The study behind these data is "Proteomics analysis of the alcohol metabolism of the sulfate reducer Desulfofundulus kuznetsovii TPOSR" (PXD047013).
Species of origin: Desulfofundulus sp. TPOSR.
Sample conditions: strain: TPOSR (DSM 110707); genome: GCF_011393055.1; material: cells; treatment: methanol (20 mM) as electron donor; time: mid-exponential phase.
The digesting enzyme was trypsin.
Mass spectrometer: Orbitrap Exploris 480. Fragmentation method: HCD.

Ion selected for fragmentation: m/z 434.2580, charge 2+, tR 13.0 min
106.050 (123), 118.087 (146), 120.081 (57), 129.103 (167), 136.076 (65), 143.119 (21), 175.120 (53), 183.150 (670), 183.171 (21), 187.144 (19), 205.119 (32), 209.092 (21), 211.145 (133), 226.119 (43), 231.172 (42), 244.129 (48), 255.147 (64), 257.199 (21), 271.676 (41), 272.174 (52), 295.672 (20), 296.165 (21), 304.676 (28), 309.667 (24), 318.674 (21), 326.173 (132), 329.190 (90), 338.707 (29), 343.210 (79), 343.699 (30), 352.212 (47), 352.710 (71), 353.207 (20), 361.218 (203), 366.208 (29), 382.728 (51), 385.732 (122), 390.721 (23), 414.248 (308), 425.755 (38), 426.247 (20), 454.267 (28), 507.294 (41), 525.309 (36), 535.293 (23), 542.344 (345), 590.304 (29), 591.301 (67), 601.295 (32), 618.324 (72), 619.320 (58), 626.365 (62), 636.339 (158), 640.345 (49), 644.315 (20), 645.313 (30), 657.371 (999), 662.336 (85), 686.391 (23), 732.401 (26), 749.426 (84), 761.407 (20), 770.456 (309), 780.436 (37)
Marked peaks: {"y(1) +R": 175.120, "y(2) +P": 272.174, "y(3) +A": 343.210, "y(4) +A": 414.248, "y(5) +K": 542.344, "y(5)++": 271.676, "y(6) +D": 657.371, "y(6)++": 329.190, "y(7) +I": 770.456, "y(7)++": 385.732, "b(2) +PI": 211.145, "b(3) +D": 326.173, "b(4) +K": 454.267, "b(5) +A": 525.309, "y(2)-NH3": 255.147, "y(6)-NH3": 640.345, "b(5)-H2O": 507.294, "a(2)": 183.150, "DK internal": 244.129}
Call: PIDKAAPR
Confidence in the match: 0.99
Modified residues: none
Molecular formula: C38H66N12O11
Monoisotopic mass: 866.4974 Da
Bond coverage: 7 of 7
Source protein: Iron-only hydrogenase maturation protein HydF (SAMN02745219_01261, A0A1M6ENH9)